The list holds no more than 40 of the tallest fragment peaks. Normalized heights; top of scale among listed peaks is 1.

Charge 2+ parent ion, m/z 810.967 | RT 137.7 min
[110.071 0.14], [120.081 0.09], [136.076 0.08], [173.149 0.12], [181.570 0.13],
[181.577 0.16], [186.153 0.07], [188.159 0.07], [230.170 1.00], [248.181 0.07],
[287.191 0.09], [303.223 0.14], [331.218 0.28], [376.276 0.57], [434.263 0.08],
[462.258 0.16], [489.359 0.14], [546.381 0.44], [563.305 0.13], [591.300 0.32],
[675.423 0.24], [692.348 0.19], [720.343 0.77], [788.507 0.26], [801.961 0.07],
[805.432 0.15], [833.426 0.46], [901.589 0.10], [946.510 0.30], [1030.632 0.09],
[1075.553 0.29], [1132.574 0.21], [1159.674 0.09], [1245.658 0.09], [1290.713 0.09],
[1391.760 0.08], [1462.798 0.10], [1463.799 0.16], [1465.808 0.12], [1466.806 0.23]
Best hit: (+229.16)-TMEEILEGLK(+229.16) - 0.99
Elemental formula: C66[13C]8H127N13[15N]2O22S
Share of listed intensity explained: 80%
Bond coverage: 9 of 9
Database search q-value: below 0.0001
Source protein: Serine protease inhibitor A3K (Serpina3k, P07759)
Residues: 94-103
Interpreted peaks:
- 376.276: y1 +K(+229.16)
- 489.359: y2 +L
- 546.381: y3 +G
- 675.423: y4 +E
- 788.507: y5 +L
- 901.589: y6 +I
- 1030.632: y7 +E
- 1159.674: y8 +E
- 1290.713: y9 +M
- 331.218: b1 +(+229.16)-T
- 462.258: b2 +M
- 591.300: b3 +E
- 720.343: b4 +E
- 833.426: b5 +I
- 946.510: b6 +L
- 1075.553: b7 +E
- 1132.574: b8 +G
- 1245.658: b9 +L
- 303.223: a1
- 434.263: a2
- 563.305: a3
- 692.348: a4
- 805.432: a5
- 801.961: precursor-H2O^2+
- 230.170: tag ion

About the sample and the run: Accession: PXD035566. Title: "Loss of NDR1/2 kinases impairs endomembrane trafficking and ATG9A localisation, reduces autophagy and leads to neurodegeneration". Sample from Mus musculus. Experimental condition: strain: C57BL/6J background; material: hippocampus; time: postnatal day 20; extract: total proteome (phospho-enrichment flow-through), high-pH reversed-phase fraction; tmt mix: 5 control and 5 Ndr1/2 double knockout hippocampi; fraction: high-pH fraction 4. Cleavage enzyme: trypsin. Data were collected with HCD fragmentation on Orbitrap Eclipse.